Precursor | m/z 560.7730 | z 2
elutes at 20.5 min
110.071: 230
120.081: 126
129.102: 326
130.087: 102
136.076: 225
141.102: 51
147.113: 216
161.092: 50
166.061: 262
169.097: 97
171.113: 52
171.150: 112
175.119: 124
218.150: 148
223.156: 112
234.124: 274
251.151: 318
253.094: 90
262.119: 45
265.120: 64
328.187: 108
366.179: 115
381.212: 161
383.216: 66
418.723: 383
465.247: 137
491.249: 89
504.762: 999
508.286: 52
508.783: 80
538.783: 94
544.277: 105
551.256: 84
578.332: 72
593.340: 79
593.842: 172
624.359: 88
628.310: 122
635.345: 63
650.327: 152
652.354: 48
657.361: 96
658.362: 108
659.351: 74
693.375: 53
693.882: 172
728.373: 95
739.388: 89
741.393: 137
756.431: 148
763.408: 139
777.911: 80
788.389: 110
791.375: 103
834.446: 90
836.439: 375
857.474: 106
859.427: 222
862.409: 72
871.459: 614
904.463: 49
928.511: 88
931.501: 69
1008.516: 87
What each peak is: 120.081: imm F; 175.119: y1; 234.124: a2; 262.119: b2; 659.351: y5; 788.389: y6; 859.427: y7
Leading candidate: NFAEEIQNR (0.90)
Molecular formula: C47H73N15O17 | Error: +0.5 ppm | Share of listed intensity explained: 10% | Backbone bonds with an ion: 4 of 8 | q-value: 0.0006 | From protein: GH3 auxin-responsive promoter (MMP0458, Q6M015) | Protein positions: 263-271 | Taxon: Methanococcus maripaludis
Apparently also in the isolation window: IHDVLYYAK [z=2] - 147.113: y1; 218.150: y2; 251.151: b2; 366.179: b3; 381.212: y3; 465.247: b4; 544.277: y4; 578.332: b5; 657.361: y5; 741.393: b6; 756.431: y6; 871.459: y7; 904.463: b7; 1008.516: y8

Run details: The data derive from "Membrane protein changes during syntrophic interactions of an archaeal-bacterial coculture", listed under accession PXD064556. Species in the dataset: Nitratidesulfovibrio vulgaris str. Hildenborough and Methanococcus maripaludis S2. The sample: treatment: monoculture; material: whole cells; medium: CCMA medium, anaerobic, 37 °C; time: stationary phase. Cleavage enzyme: trypsin. Data were collected with HCD fragmentation on Orbitrap Exploris 480.